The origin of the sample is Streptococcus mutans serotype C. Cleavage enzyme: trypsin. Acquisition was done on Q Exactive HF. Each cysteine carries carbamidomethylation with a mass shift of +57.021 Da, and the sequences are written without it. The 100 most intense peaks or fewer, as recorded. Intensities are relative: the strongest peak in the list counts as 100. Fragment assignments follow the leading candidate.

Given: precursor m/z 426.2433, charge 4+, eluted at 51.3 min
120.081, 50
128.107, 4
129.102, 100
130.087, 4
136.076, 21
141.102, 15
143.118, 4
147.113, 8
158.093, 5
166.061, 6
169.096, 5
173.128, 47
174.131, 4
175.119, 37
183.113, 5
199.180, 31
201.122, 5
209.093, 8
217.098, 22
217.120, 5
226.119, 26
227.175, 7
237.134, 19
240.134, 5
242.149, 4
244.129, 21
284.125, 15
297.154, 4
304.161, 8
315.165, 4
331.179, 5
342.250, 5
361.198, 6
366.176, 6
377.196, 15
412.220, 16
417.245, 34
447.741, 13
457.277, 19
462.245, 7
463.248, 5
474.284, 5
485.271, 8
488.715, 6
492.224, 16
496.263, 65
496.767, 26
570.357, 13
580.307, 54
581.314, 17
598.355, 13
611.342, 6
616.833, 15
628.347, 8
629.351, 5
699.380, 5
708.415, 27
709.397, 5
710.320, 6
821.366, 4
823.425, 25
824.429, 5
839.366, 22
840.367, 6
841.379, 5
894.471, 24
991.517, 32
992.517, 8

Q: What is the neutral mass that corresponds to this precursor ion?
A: Result 1700.944 Da; calc: (m/z − 1.00728) × 4.

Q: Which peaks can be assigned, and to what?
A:
mz,ion
496.263,y8(2+)
580.307,y4
175.119,y1
417.245,y3
991.517,y8
199.180,a2
496.767,y8(2+) isotope
823.425,y6
894.471,y7
244.129,int DK
136.076,immonium Y
581.314,y4 isotope
412.220,y6(2+)
141.102,int PA-28
616.833,y11(2+)
284.125,int PAD
570.357,a6
598.355,b6
447.741,y7(2+)
304.161,y2
992.517,y8 isotope
227.175,b2
169.096,int PA
158.093,y1-17
331.179,y8(3+)
824.429,y6 isotope
242.149,int AGL
315.165,int DKA

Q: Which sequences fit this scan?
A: LLDKAGLPADKYLER [very high, 99%]

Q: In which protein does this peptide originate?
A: ABC-type quaternary amine transporter (IGS65_002770, A0AAX1K4H2), residues 117 to 131.

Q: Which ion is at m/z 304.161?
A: m/z 304.161 is labelled y2, which refers to the last 2 residues (ER), charge 1+.

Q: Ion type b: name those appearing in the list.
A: b2 and b6.

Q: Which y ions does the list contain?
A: y1, y2, y3, y4, y6, y7, y8 and y11.